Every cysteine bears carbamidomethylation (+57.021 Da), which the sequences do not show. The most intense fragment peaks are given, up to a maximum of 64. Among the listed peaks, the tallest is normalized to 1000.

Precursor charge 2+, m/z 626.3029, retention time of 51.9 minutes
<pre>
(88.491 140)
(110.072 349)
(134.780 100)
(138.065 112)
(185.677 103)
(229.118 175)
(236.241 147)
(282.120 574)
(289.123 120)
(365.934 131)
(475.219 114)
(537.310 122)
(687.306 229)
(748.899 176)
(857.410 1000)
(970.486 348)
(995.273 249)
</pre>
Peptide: SGHLGLPDEGNR
How sure: 90%
Elemental formula: C51H82N18O19; Calculated monoisotopic mass: 1250.6004 Da; Precursor mass error: -7.3 ppm; Matched intensity: 62%; Stretches of unproven order: S1-H3, G5-L6, P7-D8, E9-R12
Fragment annotation: y4 = 475.219, y6 = 687.306, y8 = 857.410, y9 = 970.486, b3 = 282.120, immonium H = 110.072

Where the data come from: Species of origin: Rattus norvegicus. The study tests whether the 2-phenyloxazole compound PHOX15, which inhibits tau aggregation and the tau kinases GSK3β and Cdk5, changes protein levels and phosphorylation in neuronal cells. Neuronally differentiated rat PC12 cells were treated with PHOX15 or DMSO carrier and analysed by label-free proteomics and TiO2-enriched phosphoproteomics. NGF-differentiated PC12 cells were lysed in 8 M urea, reduced, alkylated and digested with trypsin/Lys-C; phosphopeptides were enriched with TiO2. Nano-LC on a PepMap C18 column, 180 min gradient, Q Exactive, label-free quantification. Enzyme: trypsin. The spectra were recorded on Q Exactive.